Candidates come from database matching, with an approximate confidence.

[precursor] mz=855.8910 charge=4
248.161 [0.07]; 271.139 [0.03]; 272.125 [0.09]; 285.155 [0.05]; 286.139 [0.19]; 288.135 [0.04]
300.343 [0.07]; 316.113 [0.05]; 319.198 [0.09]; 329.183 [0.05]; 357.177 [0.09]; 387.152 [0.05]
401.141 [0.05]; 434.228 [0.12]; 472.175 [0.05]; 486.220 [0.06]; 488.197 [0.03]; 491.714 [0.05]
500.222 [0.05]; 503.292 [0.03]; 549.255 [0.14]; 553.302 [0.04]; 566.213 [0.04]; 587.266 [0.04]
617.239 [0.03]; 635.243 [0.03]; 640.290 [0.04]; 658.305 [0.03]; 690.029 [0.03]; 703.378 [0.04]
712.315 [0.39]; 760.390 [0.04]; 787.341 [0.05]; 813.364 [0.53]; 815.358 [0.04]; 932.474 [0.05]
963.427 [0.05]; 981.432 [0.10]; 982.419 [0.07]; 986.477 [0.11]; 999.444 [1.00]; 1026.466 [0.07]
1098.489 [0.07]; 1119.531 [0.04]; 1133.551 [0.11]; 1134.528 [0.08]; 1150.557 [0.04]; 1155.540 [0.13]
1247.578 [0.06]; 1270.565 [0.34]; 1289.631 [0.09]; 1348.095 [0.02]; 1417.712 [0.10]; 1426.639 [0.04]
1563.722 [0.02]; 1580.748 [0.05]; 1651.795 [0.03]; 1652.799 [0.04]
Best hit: AVDAETAEKAFK(fo)QYANDNGVDGVWTYDDATK, fairly high
Calculated monoisotopic mass: 3419.5430 Da
Precursor error: -2.4 ppm
Explained intensity: 83%
Organism: Streptococcus sp.
Observed mass: 3419.535 Da
Annotation:
y2 248.161
internal NGV 271.139
internal GVD 272.125
internal K(fo)Q 285.155
b3 286.139
internal WT 288.135
internal DAE 316.113
y3 319.198
a4 329.183
b4 357.177
internal NDNG 401.141
y4 434.228
b5 486.220
y8-NH3^2 491.714
y8^2 500.222
y5 549.255
b6 587.266
b7-H2O 640.290
b7 658.305
y6 712.315
b8 787.341
y7 813.364
y8-H2O 981.432
y8-NH3 982.419
b10 986.477
y8 999.444
b19^2 1026.466
b11 1133.551
y10 1155.540
y11 1270.565
b12 1289.631
b13 1417.712
y13 1426.639
b14-NH3 1563.722
b14 1580.748
b15 1651.795
b15 iso1 1652.799

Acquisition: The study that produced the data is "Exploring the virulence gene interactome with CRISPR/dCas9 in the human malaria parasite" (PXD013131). The sample derives from Plasmodium falciparum 3D7. Recorded for this sample: strain: 3D7. Digestion protease: trypsin. Note that the data were acquired on Q Exactive HF-X with HCD fragmentation.